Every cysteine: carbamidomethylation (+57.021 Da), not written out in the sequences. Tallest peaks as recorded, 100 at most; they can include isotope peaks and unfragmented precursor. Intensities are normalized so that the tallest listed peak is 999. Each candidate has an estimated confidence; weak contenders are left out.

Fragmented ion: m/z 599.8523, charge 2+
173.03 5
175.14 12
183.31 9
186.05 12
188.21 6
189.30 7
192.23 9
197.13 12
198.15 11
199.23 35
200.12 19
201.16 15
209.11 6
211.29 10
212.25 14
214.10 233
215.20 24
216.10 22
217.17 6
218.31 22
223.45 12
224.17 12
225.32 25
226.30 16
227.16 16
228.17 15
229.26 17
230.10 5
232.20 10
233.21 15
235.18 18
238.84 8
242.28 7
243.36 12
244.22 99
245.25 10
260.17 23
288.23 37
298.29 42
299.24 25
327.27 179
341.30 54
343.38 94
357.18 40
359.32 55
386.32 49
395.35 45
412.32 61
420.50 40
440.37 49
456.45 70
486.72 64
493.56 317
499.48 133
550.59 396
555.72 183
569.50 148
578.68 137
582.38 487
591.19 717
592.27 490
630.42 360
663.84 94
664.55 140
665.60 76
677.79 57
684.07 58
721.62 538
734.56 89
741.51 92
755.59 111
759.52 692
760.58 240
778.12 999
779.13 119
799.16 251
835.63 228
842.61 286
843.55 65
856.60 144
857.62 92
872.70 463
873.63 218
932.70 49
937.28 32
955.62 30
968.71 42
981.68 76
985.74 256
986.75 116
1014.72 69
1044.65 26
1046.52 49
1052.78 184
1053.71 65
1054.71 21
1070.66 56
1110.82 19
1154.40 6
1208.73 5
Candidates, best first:
* VNLIEMRPVK: 99%
Mods: none
Calculated monoisotopic mass: 1197.6904 Da
Precursor mass error: -0.3 ppm
Intensity explained: 47%
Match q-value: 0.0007
Order not shown by the fragments: P8-V9
Assignments: 214.10 b2, 327.27 b3, 343.38 y3, 412.32 a4, 440.37 b4, 493.56 y8++, 499.48 y4, 550.59 y9++, 569.50 b5, 591.19 p-H2O++, 630.42 y5, 741.51 y6-H2O, 759.52 y6, 760.58 y6 iso1, 856.60 b7, 857.62 b7 iso1, 872.70 y7, 873.63 y7 iso1, 968.71 y8-NH3, 985.74 y8, 986.75 y8 iso1, 1052.78 b9, 1053.71 b9 iso1

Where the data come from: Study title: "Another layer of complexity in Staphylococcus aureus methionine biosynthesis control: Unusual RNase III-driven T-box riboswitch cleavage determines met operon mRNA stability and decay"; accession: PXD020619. The biological source of the sample is Staphylococcus aureus subsp. aureus str. Newman. The sample: strain: Newman; material: cells; medium: chemically defined medium without methionine; treatment: methionine addition after methionine deprivation; dose: 10 mM methionine. The proteins were cleaved with trypsin. Fragment masses are of low resolution, good to about 0.5 m/z.